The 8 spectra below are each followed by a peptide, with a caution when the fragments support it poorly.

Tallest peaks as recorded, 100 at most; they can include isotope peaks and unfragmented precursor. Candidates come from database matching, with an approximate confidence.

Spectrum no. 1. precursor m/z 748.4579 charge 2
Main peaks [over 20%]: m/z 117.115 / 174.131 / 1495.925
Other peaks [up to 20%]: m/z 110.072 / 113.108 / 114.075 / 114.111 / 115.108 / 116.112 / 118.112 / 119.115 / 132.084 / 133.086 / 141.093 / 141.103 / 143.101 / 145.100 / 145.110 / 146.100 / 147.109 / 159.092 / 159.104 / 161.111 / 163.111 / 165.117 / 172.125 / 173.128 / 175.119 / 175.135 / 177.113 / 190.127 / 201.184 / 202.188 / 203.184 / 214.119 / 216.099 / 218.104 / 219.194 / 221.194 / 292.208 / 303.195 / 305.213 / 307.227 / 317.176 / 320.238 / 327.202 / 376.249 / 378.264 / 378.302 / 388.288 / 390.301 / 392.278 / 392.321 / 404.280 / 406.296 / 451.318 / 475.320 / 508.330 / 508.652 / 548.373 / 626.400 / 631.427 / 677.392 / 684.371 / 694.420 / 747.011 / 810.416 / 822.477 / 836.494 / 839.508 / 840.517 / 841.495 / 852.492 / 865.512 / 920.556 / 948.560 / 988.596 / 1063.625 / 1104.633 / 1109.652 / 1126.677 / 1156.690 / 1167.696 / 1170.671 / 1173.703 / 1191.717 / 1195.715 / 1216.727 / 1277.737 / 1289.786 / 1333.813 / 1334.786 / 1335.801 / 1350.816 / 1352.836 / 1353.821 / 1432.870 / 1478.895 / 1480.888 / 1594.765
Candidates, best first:
  [+304.2054]-AVRPGYPK[+304.2054] (0.55)
  something else (0.45)
Neutral mass: 1494.901 Da
Matched peaks:
451.32 y1
548.37 y2
865.51 y5
376.25 b1
475.32 b2
631.43 b3
948.56 b6
1495.93 prec
305.21 intact tag
113.11 reporter ion
114.11 reporter ion
115.11 reporter ion
116.11 reporter ion
117.12 reporter ion
118.11 reporter ion
119.12 reporter ion

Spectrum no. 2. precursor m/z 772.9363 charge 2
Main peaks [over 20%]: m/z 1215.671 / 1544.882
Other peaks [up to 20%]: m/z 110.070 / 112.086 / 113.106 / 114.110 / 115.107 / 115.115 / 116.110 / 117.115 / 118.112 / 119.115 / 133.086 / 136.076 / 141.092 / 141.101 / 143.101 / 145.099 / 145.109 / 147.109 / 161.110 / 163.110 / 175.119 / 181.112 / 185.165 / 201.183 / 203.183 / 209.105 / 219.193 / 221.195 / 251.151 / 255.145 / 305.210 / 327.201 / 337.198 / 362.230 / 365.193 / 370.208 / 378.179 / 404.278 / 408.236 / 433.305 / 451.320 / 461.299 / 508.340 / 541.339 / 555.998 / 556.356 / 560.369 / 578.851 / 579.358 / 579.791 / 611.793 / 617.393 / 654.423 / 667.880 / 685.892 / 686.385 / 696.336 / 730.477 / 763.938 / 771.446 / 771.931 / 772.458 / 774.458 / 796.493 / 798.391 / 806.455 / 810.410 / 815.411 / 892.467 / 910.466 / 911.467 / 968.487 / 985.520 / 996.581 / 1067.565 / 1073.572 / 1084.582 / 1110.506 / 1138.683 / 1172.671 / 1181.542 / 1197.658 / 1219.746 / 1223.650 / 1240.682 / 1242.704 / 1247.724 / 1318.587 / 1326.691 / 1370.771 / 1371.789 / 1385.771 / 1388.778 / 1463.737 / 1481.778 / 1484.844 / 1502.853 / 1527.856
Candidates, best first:
  [+304.2054]-GVVGLP[+15.9949]GQRGER (0.35)
  something else (0.65)
Neutral mass: 1543.858 Da
Matched peaks:
175.12 y1
815.41 y7
985.52 y9
1084.58 y10
362.23 b1
461.30 b2
560.37 b3
617.39 b4
730.48 b5
1370.77 b11
685.89 b11++
798.39 y7-NH3
911.47 y8-NH3
968.49 y9-NH3
1067.57 y10-NH3
433.31 a2
763.94 prec-H2O++
1544.88 prec
112.09 imm R-NH3
305.21 intact tag
113.11 reporter ion
114.11 reporter ion
115.11 reporter ion
115.12 reporter ion
116.11 reporter ion
117.12 reporter ion
118.11 reporter ion
119.12 reporter ion

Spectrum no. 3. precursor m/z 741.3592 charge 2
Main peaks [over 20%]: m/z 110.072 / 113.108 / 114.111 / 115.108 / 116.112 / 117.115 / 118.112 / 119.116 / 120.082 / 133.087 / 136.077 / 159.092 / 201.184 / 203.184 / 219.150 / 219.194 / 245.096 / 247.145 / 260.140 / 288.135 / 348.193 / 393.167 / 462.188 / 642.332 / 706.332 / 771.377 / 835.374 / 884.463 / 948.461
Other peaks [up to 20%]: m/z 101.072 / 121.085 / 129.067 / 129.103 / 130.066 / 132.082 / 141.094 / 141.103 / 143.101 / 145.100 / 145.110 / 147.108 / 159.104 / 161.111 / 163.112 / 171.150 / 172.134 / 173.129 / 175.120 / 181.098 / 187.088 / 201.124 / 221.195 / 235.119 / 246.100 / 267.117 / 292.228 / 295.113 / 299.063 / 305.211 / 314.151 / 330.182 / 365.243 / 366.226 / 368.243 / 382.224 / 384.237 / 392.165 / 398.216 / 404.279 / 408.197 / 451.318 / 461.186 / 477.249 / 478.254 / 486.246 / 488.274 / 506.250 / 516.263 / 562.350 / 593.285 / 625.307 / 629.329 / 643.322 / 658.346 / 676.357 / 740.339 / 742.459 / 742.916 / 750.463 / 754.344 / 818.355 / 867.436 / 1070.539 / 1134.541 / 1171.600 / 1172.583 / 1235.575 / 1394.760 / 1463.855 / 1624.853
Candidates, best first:
  FVTWIEGVM[+15.9949]RNN (0.85)
  something else (0.15)
Elemental formula: C66H100N18O19S
Calculated monoisotopic mass: 1480.7133 Da
Neutral mass: 1480.704 Da
Order taken from the database: F1-V2, G7-N12
Matched peaks:
706.33 y6
835.37 y7
948.46 y8
1134.54 y9
247.15 b2
348.19 b3
486.25 y4-CH4SO
642.33 y6-CH4SO
771.38 y7-CH4SO
818.36 y7-NH3
884.46 y8-CH4SO
1070.54 y9-CH4SO
330.18 b3-H2O
516.26 b4-H2O
219.15 a2
159.09 imm W
113.11 reporter ion
114.11 reporter ion
115.11 reporter ion
116.11 reporter ion
117.12 reporter ion
118.11 reporter ion
119.12 reporter ion

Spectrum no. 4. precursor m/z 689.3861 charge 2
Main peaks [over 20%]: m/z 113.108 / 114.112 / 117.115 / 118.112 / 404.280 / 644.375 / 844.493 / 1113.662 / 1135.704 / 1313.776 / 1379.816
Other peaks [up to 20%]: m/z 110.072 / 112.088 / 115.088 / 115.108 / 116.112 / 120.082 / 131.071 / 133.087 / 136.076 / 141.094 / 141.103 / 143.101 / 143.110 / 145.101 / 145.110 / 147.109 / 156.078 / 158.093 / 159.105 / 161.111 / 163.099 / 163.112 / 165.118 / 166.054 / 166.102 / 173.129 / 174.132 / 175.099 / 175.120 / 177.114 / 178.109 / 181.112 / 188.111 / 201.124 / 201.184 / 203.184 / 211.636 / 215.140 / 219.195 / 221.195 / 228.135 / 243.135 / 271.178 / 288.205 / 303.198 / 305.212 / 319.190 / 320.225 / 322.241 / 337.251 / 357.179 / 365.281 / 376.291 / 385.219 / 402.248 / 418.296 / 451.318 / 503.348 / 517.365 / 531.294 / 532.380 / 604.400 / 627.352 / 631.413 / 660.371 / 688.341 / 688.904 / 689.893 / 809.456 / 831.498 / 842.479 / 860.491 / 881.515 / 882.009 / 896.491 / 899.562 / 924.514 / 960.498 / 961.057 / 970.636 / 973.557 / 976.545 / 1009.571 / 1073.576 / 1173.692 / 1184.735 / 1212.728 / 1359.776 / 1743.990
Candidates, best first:
  [+304.2054]-LVRPEVDVM[+15.9949] (0.25)
  something else (0.75)
Neutral mass: 1376.758 Da
Matched peaks:
166.05 y1
418.30 b1
517.37 b2
899.56 b5
1113.66 b7
1212.73 b8
201.12 y2-CH4SO
896.49 y8-CH4SO
1184.74 a8
112.09 imm R-NH3
305.21 intact tag
113.11 reporter ion
114.11 reporter ion
115.11 reporter ion
116.11 reporter ion
117.12 reporter ion
118.11 reporter ion

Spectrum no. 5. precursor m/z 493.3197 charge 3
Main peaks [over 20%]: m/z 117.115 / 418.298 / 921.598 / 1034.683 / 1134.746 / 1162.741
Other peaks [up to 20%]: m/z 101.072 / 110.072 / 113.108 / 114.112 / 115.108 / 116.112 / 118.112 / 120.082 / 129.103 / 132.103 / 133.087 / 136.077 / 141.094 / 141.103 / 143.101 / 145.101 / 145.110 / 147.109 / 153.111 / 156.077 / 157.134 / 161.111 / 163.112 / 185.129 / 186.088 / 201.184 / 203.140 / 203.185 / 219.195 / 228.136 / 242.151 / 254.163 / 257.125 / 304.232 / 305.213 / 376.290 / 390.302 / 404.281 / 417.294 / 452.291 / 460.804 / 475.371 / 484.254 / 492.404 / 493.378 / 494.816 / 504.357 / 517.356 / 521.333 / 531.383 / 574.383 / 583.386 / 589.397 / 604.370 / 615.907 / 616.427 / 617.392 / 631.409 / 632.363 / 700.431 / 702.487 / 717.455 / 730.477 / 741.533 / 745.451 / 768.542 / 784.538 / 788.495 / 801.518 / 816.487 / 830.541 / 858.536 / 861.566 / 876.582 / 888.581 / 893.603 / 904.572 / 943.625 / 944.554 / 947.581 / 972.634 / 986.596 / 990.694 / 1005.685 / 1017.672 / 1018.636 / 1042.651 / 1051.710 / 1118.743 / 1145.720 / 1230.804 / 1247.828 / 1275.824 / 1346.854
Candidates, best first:
  [+304.2054]-IIPRHLQLAI (0.99)
Elemental formula: C62[13C]7H120N19[15N]O15
Calculated monoisotopic mass: 1476.9447 Da
Neutral mass: 1476.937 Da
Termini: one end was not made by the enzyme
Order taken from the database: P3-R4
Matched peaks:
132.10 y1
203.14 y2
947.58 y8
418.30 b1
531.38 b2
784.54 b4
921.60 b5
1034.68 b6
1162.74 b7
1275.82 b8
1346.85 b9
185.13 y2-H2O
904.57 b5-NH3
1145.72 b7-NH3
390.30 a1
893.60 a5
1134.75 a7
1247.83 a8
242.15 internal LQ
254.16 internal PR
632.36 internal PRHLQ
745.45 internal PRHLQL
101.07 imm Q
110.07 imm H
305.21 intact tag
113.11 reporter ion
114.11 reporter ion
115.11 reporter ion
116.11 reporter ion
117.12 reporter ion
118.11 reporter ion

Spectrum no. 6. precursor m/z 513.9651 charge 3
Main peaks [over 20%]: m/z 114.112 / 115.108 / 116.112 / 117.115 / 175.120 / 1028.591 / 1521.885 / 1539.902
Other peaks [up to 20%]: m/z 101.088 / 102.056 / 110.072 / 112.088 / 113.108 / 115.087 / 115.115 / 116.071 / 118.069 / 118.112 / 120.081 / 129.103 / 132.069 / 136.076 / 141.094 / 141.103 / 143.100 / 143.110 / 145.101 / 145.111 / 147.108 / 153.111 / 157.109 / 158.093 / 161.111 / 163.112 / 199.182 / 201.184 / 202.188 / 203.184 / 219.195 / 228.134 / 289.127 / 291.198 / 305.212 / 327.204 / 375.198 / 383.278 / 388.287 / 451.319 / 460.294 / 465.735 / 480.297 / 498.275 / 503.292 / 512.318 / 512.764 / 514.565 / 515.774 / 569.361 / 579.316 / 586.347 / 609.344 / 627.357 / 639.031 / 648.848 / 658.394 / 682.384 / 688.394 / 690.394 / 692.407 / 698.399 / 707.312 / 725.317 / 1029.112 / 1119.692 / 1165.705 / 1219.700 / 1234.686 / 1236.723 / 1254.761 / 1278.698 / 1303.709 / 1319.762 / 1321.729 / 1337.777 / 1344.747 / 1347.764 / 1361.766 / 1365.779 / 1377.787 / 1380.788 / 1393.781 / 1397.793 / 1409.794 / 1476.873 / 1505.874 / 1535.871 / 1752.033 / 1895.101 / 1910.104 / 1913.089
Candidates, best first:
  LLRK[+304.2054]GNYSER (0.98)
Elemental formula: C60[13C]7H114N21[15N]O19
Calculated monoisotopic mass: 1538.8836 Da
Neutral mass: 1538.873 Da
Order taken from the database: L1-R3, G5-S8
Matched peaks:
175.12 y1
725.32 y6
579.32 y7++
383.28 b3
1236.72 b8
1365.78 b9
157.11 y1-H2O
158.09 y1-NH3
707.31 y6-H2O
648.85 y8-NH3++
1409.79 y9-NH3
1219.70 b8-NH3
1347.76 b9-H2O
199.18 a2
1539.90 prec
102.06 imm E
112.09 imm R-NH3
136.08 imm Y
305.21 intact tag
113.11 reporter ion
114.11 reporter ion
115.11 reporter ion
115.12 reporter ion
116.11 reporter ion
117.12 reporter ion
118.11 reporter ion

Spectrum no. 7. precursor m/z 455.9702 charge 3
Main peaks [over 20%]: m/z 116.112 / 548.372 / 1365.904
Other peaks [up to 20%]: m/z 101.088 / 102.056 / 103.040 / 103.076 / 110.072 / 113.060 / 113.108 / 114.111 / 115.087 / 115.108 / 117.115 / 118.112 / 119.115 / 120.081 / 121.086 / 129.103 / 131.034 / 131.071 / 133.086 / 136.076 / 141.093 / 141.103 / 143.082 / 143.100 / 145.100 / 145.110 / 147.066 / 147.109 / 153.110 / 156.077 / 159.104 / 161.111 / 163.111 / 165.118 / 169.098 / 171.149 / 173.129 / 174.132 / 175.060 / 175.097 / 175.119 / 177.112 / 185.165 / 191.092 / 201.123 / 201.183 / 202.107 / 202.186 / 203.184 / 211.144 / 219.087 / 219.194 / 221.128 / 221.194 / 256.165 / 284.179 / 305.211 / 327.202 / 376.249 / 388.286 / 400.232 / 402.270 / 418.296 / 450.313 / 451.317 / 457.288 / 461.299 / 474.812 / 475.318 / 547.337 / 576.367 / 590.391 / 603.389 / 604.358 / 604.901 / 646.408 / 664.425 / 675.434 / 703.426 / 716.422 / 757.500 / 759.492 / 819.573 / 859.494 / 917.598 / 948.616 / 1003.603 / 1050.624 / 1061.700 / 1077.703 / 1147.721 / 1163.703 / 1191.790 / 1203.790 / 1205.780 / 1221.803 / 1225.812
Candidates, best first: unassigned
Neutral mass: 1364.889 Da

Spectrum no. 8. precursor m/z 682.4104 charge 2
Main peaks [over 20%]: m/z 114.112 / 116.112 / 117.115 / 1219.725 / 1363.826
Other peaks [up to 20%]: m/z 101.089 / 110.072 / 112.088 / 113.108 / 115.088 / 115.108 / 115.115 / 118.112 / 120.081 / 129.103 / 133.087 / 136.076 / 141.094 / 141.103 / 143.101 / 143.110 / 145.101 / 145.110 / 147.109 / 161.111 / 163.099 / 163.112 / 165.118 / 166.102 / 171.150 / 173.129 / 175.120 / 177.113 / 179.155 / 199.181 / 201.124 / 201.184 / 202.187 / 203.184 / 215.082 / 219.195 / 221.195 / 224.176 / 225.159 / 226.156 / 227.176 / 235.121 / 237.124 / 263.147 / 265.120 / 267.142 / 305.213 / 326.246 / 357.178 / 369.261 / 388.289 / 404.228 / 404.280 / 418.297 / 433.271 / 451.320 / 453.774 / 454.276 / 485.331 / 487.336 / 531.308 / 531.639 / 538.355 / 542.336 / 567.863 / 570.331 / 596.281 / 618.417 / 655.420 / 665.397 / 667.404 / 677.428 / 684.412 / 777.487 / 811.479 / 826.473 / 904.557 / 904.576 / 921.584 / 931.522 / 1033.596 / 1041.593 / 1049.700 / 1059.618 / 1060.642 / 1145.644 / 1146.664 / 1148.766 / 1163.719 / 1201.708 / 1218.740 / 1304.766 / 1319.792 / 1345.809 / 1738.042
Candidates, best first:
  SILENLRSK[+304.2054] (0.45)
  something else (0.55)
Neutral mass: 1362.806 Da
Matched peaks:
451.32 y1
538.36 y2
404.28 y4++
921.58 y5
1163.72 y7
201.12 b2
826.47 b7
677.43 y3-NH3
904.56 y5-NH3
1033.60 y6-NH3
173.13 a2
1363.83 prec
112.09 imm R-NH3
305.21 intact tag
113.11 reporter ion
114.11 reporter ion
115.11 reporter ion
115.12 reporter ion
116.11 reporter ion
117.12 reporter ion
118.11 reporter ion

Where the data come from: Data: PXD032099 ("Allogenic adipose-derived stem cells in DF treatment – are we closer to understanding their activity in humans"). Sample from Homo sapiens. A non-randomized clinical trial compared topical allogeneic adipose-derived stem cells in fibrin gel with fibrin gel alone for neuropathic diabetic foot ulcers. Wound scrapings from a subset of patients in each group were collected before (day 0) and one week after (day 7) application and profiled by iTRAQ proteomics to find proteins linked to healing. The proteins underwent trypsin digestion. The mass spectrometer was Q Exactive. Where isotope peaks gave a fragment's charge, it was converted to its singly charged m/z.